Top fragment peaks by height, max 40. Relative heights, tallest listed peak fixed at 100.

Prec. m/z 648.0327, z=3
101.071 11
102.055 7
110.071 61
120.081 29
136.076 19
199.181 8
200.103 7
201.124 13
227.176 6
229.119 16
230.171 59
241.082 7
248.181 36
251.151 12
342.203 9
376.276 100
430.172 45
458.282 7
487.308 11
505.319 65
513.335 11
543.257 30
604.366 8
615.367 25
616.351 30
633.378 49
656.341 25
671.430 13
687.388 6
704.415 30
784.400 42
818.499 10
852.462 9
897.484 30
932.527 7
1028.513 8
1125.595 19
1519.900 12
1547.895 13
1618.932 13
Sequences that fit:
1. YEHLLQLLDLAQEK[TMT6plex]	99%
PTMs: a TMT 6/10/11-plex tag on K14
Precursor mass error: -0.6 ppm
Share of listed intensity explained: 81%
Backbone bonds with an ion: 11 of 13
From protein: Periplakin (PPL, O60437)
Position in protein: 597-610
Precursor neutral mass: 1941.076 Da
Stretches of unproven order: Y1-H3
Annotated peaks:
101.07 imm. Q
102.06 imm. E
110.07 imm. H
136.08 imm. Y
199.18 internal LL-CO
200.10 internal AQ
201.12 internal LD-CO
227.18 internal LL
229.12 internal LD
230.17 cleaved tag
251.15 internal HL
342.20 internal LLD
376.28 y1
430.17 b3
487.31 y2-H2O
505.32 y2
543.26 b4
615.37 y3-H2O
616.35 y3-NH3
633.38 y3
656.34 b5
687.39 y4-NH3
704.42 y4
784.40 b6
897.48 b7
932.53 y6
1125.60 b9

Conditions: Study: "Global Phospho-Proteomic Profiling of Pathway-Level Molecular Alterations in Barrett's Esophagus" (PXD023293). Sample species: Homo sapiens. Conditions of this sample: material: esophageal biopsy; multiplexed: Barrett's esophagus, paired adjacent normal and non-Barrett's control biopsies. Proteins were digested with trypsin. The measurements were made on Q Exactive HF-X. The software merged each recognised isotope cluster into one peak at charge 1.